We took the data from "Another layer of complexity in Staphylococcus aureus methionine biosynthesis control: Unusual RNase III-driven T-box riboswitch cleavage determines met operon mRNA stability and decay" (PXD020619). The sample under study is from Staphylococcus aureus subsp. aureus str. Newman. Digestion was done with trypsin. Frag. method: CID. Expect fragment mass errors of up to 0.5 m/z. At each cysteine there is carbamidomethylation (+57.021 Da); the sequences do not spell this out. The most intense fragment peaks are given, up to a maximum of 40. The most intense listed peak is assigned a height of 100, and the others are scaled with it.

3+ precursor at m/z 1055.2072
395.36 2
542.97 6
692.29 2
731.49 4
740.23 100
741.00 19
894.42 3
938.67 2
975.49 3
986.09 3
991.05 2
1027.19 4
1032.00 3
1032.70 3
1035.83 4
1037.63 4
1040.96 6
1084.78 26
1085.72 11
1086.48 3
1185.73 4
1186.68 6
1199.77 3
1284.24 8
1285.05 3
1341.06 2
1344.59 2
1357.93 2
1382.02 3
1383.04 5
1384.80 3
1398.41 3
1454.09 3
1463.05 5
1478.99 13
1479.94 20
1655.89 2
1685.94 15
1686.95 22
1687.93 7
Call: AEDYKISFNDIEFLPPVTPPNNVIAFGR, probability 0.90
Modified residues: none | Precursor error: -0.9 ppm | Intensity explained: 53% | Backbone bonds with an ion: 4 of 27 | From protein: Uncharacterized protein SAV0968 (SAV0968, Q99VC2) | Organism: Staphylococcus aureus | Residues the ladder does not order: A1-L14, P16-T18, P19-I24, A25-R28
Labelled peaks:
395.36 2 n/a
542.97 6 y_10++
692.29 2 n/a
731.49 4 n/a
740.23 100 y_14++
741.00 19 n/a
894.42 3 n/a
938.67 2 n/a
975.49 3 n/a
986.09 3 n/a
991.05 2 n/a
1027.19 4 n/a
1032.00 3 n/a
1032.70 3 n/a
1035.83 4 n/a
1037.63 4 n/a
1040.96 6 b_18++
1084.78 26 y_10+
1085.72 11 y_10+ 13C
1086.48 3 n/a
1185.73 4 n/a
1186.68 6 n/a
1199.77 3 n/a
1284.24 8 n/a
1285.05 3 n/a
1341.06 2 n/a
1344.59 2 n/a
1357.93 2 b_24++
1382.02 3 y_13+
1383.04 5 n/a
1384.80 3 n/a
1398.41 3 n/a
1454.09 3 n/a
1463.05 5 n/a
1478.99 13 y_14+
1479.94 20 n/a
1655.89 2 n/a
1685.94 15 b_14+
1686.95 22 n/a
1687.93 7 n/a